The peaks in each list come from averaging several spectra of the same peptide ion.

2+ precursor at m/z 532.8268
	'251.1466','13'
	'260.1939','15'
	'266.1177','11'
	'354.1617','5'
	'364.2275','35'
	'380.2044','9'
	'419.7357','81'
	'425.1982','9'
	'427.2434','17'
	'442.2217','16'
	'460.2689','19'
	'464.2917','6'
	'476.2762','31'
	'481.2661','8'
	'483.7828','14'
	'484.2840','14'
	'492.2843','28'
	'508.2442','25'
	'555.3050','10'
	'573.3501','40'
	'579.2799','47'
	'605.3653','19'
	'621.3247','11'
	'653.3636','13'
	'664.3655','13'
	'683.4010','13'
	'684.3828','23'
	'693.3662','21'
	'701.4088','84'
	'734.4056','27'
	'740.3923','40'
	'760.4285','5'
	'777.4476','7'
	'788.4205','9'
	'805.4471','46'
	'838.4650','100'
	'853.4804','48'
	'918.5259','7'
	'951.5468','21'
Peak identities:
260.19 → y2
460.27 → y4
573.35 → y5
701.41 → y6
838.47 → y7
419.74 → y7^2
951.55 → y8
476.28 → y8^2
364.23 → b3
492.28 → b4
605.37 → b5
734.41 → b6
805.45 → b7
918.53 → b8
683.40 → y6-H2O
684.38 → y6-NH3
788.42 → b7-NH3
464.29 → a4
777.45 → a7
251.15 → int. LH
266.12 → int. HQ
427.24 → int. IEAL
442.22 → int. QIEA
508.24 → int. HQIE
Top candidate: ILHQIEALK
Chance of being right: 99%
Monoisotopic mass: 1063.6390 Da; Intensity explained: 72%; Stretches of unproven order: none

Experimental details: Species of origin: Zea mays. Fragmentation type: CID.